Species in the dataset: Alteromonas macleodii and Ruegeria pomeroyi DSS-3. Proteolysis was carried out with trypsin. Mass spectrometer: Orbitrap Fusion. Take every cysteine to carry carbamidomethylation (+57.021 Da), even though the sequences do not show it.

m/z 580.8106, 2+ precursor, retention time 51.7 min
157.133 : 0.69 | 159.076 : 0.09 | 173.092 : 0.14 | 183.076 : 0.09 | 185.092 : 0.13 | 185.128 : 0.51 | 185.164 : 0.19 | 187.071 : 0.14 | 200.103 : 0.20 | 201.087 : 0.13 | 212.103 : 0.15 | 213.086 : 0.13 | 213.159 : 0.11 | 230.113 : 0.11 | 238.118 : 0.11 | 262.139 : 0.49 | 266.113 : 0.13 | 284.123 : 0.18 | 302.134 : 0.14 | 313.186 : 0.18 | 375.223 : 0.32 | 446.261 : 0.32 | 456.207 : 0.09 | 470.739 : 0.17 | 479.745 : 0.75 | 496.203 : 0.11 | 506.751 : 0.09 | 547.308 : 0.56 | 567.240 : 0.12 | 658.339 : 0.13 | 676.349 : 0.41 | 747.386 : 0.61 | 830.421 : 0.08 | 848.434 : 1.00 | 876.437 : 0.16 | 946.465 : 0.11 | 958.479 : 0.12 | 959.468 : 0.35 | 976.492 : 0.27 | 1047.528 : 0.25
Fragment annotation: 262.139 y2, 375.223 y3, 446.261 y4, 547.308 y5, 676.349 y6, 747.386 y7, 848.434 y8, 976.492 y9, 1047.528 y10, 185.128 b2, 313.186 b3, 658.339 y6-H2O, 830.421 y8-H2O, 958.479 y9-H2O, 959.468 y9-NH3, 479.745 y9-H2O++, 157.133 a2, 173.092 int. TA, 183.076 int. AE-H2O, 200.103 int. AQ, 201.087 int. AE, 212.103 int. QT-H2O, 230.113 int. QT, 284.123 int. TAE-H2O, 302.134 int. TAE
Top hit: LAQTAETALDK
Posterior probability: 99%
Mods: none | Theoretical neutral mass: 1159.6085 Da | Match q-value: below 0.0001 | Source protein: Beta-ketoacyl-[acyl-carrier-protein] synthase III (fabH, Q5LQJ5) | Measured neutral mass: 1159.607 Da | Residues whose order the peaks leave open: D10-K11